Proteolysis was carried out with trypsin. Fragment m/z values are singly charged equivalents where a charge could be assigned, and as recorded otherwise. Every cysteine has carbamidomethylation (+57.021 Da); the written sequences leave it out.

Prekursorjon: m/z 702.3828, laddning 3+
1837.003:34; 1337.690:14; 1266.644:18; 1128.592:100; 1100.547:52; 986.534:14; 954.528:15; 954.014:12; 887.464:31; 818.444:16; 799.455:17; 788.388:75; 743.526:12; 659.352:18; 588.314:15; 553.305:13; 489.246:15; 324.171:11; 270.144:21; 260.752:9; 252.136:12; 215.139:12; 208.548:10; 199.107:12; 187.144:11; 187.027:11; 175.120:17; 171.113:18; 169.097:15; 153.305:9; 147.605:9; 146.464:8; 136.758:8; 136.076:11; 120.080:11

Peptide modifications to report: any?
No, nothing to report.

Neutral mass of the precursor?
The calculation (m/z − 1.00728) × 3 returns 2104.127 Da.

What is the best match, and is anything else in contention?
1. TPATVSVLAHGALVEAVGAGER - 99%

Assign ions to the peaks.
169.097 internal-PA
171.113 a2
175.120 y1
199.107 b2
252.136 b3-H2O
270.144 b3
489.246 y5
553.305 b12^2
588.314 y6
659.352 y7
788.388 y8
818.444 y17^2
887.464 y9
954.014 y20^2
1128.592 y12